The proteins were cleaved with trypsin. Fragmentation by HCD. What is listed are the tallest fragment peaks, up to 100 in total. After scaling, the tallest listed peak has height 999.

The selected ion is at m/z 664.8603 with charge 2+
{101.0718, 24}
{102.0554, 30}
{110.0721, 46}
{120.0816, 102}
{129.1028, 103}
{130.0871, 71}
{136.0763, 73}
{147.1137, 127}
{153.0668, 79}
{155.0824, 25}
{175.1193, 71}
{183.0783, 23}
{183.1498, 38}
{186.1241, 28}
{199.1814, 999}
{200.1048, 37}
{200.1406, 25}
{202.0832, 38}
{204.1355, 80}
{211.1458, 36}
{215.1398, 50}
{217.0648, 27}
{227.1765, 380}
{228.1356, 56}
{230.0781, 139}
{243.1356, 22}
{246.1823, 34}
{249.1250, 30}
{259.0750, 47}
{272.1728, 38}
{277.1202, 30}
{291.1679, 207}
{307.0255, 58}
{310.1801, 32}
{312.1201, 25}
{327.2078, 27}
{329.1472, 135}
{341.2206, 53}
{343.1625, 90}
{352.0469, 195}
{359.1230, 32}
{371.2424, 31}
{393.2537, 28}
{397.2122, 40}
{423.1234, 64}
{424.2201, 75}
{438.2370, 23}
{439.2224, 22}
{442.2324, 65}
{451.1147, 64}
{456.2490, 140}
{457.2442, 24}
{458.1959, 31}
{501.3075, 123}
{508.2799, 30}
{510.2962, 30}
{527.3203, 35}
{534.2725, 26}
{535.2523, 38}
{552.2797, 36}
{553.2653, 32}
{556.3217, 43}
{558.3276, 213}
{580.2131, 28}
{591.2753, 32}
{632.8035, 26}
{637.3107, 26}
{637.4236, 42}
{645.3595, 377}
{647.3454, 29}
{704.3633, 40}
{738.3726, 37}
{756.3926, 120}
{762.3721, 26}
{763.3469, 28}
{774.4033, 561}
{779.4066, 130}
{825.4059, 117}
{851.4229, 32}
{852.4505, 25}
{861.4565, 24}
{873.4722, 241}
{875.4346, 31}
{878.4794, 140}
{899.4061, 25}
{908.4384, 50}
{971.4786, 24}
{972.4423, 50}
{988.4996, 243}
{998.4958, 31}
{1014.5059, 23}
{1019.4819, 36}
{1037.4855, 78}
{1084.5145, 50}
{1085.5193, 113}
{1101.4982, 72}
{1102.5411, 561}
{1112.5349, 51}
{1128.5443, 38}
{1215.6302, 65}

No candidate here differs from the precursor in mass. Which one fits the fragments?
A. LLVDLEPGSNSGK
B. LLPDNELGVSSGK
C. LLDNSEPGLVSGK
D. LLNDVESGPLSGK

D; LLNDVESGPLSGK. Ion types: b and y; matched: 6 for A, 7 for B, 8 for C and 14 for D.

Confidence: near certain
Interpreted peaks: 102.0554 is imm E | 129.1028 is y1-H2O+ | 130.0871 is y1-NH3+ | 147.1137 is y1+ | 155.0824 is int. GP | 183.1498 is int. PL-CO | 186.1241 is y2-H2O+ | 199.1814 is a2+ | 200.1406 is int. LN-CO | 202.0832 is int. ND-CO | 204.1355 is y2+ | 211.1458 is int. PL | 227.1765 is b2+ | 228.1356 is int. LN | 230.0781 is int. ND | 291.1679 is y3+ | 329.1472 is int. NDV | 341.2206 is b3+ | 343.1625 is int. LND | 438.2370 is b4-H2O+ | 439.2224 is b4-NH3+ | 442.2324 is int. LNDV | 456.2490 is b4+ | 501.3075 is y5+ | 558.3276 is y6+ | 645.3595 is y7+ | 756.3926 is y8-H2O+ | 774.4033 is y8+ | 873.4722 is y9+ | 908.4384 is b9-NH3+ | 971.4786 is y10-NH3+ | 988.4996 is y10+ | 1085.5193 is y11-NH3+ | 1102.5411 is y11+ | 1215.6302 is y12+